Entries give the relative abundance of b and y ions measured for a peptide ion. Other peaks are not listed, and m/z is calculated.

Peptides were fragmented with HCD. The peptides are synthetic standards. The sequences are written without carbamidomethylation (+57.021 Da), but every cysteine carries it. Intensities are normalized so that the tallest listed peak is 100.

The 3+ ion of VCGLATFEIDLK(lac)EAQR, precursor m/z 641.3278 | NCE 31
175.12 / 21 "y1"
303.18 / 13 "y2"
317.13 / 7 "b3"
352.19 / 10 "y5++"
374.21 / 47 "y3"
503.26 / 100 "y4"
602.30 / 4 "b6"
703.37 / 62 "y5"
816.46 / 36 "y6"
931.48 / 60 "y7"
1044.57 / 16 "y8"
1173.61 / 5 "y9"
1320.68 / 1 "y10"

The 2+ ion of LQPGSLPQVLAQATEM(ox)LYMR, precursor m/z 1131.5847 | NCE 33
175.12 / 100 "y1"
242.15 / 96 "b2"
339.20 / 25 "b3"
469.22 / 24 "y3"
596.34 / 35 "b6"
959.43 / 26 "y7"
1030.47 / 46 "y8"
1158.53 / 35 "y9"
1229.57 / 55 "y10"
1342.65 / 58 "y11"
1666.83 / 60 "y14"

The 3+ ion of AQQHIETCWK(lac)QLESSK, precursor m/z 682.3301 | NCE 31
147.11 / 66 "y1"
200.10 / 19 "b2"
234.14 / 27 "y2"
321.18 / 82 "y3"
328.16 / 8 "b3"
354.18 / 28 "b6++"
404.70 / 7 "b7++"
446.24 / 29 "y7++"
450.22 / 55 "y4"
465.22 / 25 "b4"
539.28 / 21 "y8++"
563.30 / 82 "y5"
578.30 / 42 "b5"
669.82 / 4 "y10++"
677.81 / 1 "b10++"
691.36 / 100 "y6"
707.35 / 44 "b6"
741.84 / 1 "b11++"
808.39 / 39 "b7"
859.41 / 1 "y13++"
891.48 / 76 "y7"
968.43 / 1 "b8"
1077.56 / 41 "y8"

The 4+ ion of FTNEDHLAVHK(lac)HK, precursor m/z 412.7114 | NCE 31
147.11 / 74 "y1"
249.12 / 55 "b2"
284.17 / 41 "y2"
311.18 / 100 "y4++"
347.87 / 13 "y8+++"
360.71 / 6 "y5++"
363.17 / 5 "b3"
386.21 / 26 "y9+++"
396.23 / 39 "y6++"
429.19 / 9 "b7++"
452.77 / 23 "y7++"
455.56 / 11 "b11+++"
467.24 / 63 "y11+++"
484.29 / 71 "y3"
492.21 / 1 "b4"
500.92 / 69 "y12+++"
521.30 / 69 "y8++"
578.81 / 53 "y9++"
607.24 / 3 "b5"
621.35 / 58 "y4"
643.34 / 91 "y10++"
682.83 / 3 "b11++"
700.36 / 40 "y11++"
720.42 / 15 "y5"
744.29 / 5 "b6"
791.45 / 32 "y6"
904.54 / 17 "y7"
1027.48 / 2 "b9"